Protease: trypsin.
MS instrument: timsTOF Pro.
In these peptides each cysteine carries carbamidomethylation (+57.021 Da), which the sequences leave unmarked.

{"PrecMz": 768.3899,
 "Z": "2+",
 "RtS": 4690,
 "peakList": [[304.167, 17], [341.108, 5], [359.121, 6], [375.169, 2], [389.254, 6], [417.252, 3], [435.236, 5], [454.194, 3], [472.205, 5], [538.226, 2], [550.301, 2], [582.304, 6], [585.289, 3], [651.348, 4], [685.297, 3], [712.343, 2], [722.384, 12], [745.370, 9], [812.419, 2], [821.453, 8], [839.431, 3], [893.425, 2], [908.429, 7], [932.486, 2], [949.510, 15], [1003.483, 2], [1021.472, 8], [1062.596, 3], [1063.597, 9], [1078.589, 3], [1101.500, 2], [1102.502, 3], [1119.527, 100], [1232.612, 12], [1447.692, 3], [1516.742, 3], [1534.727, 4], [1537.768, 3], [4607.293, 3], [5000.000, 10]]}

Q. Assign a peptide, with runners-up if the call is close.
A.
- FGVIPNYYFPYR (99%)

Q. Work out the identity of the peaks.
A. 1119.527 = y8, 304.167 = b3, 1232.612 = y9, 745.370 = y5, 908.429 = y6, 389.254 = a4, 582.304 = y4, 435.236 = y3, 1102.502 = y8-NH3, 417.252 = b4, 685.297 = int(PNYYF), 375.169 = int(PNY)

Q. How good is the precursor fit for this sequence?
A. The calculated m/z is 768.3877, so the error is +2.8 ppm.

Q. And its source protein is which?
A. Hexosyltransferase (EDS130_LOCUS1459, A0A813NIZ5, Adineta ricciae), residues 279 to 290.

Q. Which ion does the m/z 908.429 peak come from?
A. m/z 908.429 corresponds to y6, i.e. the last 6 residues (YYFPYR), charge 1+.

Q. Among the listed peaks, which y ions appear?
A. y3, y4, y5, y6, y8 and y9.